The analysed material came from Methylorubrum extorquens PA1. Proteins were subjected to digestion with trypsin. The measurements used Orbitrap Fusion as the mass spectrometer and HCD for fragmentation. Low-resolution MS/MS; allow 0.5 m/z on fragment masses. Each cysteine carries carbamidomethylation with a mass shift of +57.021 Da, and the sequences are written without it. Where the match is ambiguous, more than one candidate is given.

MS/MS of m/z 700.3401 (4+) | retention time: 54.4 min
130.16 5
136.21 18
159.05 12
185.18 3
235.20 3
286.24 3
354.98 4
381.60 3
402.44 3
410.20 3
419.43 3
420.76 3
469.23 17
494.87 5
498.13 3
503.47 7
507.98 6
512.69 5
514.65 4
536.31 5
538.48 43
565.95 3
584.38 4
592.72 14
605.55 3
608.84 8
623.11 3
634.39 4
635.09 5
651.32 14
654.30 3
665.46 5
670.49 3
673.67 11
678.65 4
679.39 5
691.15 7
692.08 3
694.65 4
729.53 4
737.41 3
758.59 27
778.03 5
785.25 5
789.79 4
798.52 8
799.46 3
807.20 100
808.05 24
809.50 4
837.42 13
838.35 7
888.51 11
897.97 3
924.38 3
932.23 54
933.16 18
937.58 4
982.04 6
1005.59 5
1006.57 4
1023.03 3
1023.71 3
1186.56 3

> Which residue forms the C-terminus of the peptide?
That is arginine (R).

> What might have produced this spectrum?
NHANVDWVSYPGLESDRYHALAQR
Confidence in the match: 99%

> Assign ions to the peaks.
{"imm(Y)": 136.21, "imm(W)": 159.05, "b5": 536.31, "y14+++": 538.48, "y15+++": 592.72, "b6": 651.32, "y11++": 673.67, "y13++": 758.59, "y14++": 807.20, "b7": 837.42, "b7 13C": 838.35, "y15++": 888.51, "y16++": 932.23, "b10": 1186.56}

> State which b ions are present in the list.
b5, b6, b7 and b10.

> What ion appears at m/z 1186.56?
The m/z 1186.56 peak is b10, meaning the first 10 residues (NHANVDWVSY), charge 1+.